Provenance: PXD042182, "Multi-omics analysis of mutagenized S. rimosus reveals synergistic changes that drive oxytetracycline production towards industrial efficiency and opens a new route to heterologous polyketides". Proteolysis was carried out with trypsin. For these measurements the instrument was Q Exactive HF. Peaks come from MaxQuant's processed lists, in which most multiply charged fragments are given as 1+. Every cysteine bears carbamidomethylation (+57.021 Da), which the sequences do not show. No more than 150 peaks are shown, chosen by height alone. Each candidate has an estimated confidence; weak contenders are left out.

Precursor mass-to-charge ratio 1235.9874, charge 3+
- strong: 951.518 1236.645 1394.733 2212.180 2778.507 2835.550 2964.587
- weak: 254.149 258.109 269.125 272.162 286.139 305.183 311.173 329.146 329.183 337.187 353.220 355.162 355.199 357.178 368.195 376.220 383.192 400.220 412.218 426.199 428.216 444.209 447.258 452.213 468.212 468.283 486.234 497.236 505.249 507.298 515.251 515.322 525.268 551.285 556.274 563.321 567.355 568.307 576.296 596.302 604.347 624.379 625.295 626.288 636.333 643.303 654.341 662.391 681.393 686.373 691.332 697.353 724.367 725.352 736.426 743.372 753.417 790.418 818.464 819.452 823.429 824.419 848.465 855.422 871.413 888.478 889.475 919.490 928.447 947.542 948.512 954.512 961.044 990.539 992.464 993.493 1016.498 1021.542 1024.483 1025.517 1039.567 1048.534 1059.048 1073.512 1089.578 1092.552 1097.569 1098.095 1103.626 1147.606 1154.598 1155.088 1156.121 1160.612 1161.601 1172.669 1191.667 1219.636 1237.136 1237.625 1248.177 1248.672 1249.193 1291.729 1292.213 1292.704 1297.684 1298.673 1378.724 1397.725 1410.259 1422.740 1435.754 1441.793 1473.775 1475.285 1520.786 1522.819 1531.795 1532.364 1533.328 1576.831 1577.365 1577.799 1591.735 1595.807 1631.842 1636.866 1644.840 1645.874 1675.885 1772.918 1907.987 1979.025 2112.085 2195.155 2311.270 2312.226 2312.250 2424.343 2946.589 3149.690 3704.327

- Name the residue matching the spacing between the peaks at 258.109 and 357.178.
  The interval measures 99.069 and matches valine (V), residue mass 99.068.

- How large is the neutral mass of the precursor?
  From (m/z − 1.00728) × 3 we get 3704.940 Da.

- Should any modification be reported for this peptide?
  No, none.

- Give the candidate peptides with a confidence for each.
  {"ADAVAQSVEGPVSALVPASALQLHPHATVVVDEAAASK": "99%"}

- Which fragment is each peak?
  305.183 = y3, 376.220 = y4, 447.258 = y5, 576.296 = y6, 691.332 = y7, 889.475 = y9, 1089.578 = y11, 1160.612 = y12, 1297.684 = y13, 1394.733 = y14, 1531.795 = y15, 1644.840 = y16, 1772.918 = y17, 2212.180 = y22, 2311.270 = y23, 1156.121 = y23 2+, 2424.343 = y24, 1248.177 = y25 2+, 1291.729 = y26 2+, 2778.507 = y28, 2835.550 = y29, 2964.587 = y30, 258.109 = b3, 357.178 = b4, 428.216 = b5, 556.274 = b6, 643.303 = b7, 871.413 = b9, 928.447 = b10, 2312.226 = b24, 2195.155 = y22-NH3, 1097.569 = y22-H2O 2+, 1098.095 = y22-NH3 2+, 2946.589 = y30-H2O, 1473.775 = y30-H2O 2+, 625.295 = b7-H2O, 626.288 = b7-NH3, 724.367 = b8-H2O, 725.352 = b8-NH3, 1645.874 = b18-NH3, 1147.606 = b24-H2O 2+, 329.183 = a4, 400.220 = a5, 254.149 = GPV internal, 272.162 = SAL internal, 286.139 = DAV internal, 355.199 = PVSA internal, 383.192 = VEGP internal, 444.209 = QSVE internal, 468.283 = PVSAL internal, 567.355 = PVSALV internal, 568.307 = PASALQ internal

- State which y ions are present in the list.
  y3, y4, y5, y6, y7, y9, y11, y12, y13, y14, y15, y16, y17, y22, y23, y24, y25, y26, y28, y29 and y30.

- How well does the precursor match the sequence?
  A theoretical m/z of 1235.9864 puts the error at +0.8 ppm.

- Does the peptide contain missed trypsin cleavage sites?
  It has none.